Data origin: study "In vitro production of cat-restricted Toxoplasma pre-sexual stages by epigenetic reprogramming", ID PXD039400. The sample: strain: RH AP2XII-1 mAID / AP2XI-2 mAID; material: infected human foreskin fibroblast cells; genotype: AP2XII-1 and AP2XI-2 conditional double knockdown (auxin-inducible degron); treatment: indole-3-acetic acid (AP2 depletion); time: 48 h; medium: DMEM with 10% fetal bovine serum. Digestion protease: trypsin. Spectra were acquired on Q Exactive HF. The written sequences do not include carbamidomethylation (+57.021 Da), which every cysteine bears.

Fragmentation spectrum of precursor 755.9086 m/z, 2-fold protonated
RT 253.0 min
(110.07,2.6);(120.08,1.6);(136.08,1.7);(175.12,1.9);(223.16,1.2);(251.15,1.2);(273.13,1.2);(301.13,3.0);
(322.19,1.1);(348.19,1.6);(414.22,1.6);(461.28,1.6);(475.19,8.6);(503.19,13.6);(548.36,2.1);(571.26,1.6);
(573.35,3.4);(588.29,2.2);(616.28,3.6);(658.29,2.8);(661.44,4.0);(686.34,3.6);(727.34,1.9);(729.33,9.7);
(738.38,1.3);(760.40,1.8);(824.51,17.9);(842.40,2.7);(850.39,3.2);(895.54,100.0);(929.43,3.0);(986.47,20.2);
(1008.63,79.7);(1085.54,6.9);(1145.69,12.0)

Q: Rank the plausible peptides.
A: SDYHIAYLLLFR, 99%

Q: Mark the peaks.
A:
110.07: imm H
120.08: imm F
136.08: imm Y
175.12: y1
223.16: HI-CO internal
251.15: HI internal
273.13: YH-CO internal
301.13: YH internal
322.19: y2
348.19: IAY internal
414.22: YHI internal
461.28: IAYL internal
475.19: a4
503.19: b4
548.36: y4
573.35: y9++
616.28: b5
661.44: y5
824.51: y6
895.54: y7
1008.63: y8
1145.69: y9
Probable second peptide in the scan: GSSFLQQVGM[Oxidation]EVGSLASSHGDR, 3+, precursor 755.69. Ions: y5 571.26, y6 658.29, y7 729.33, y10 986.47, y11 1085.54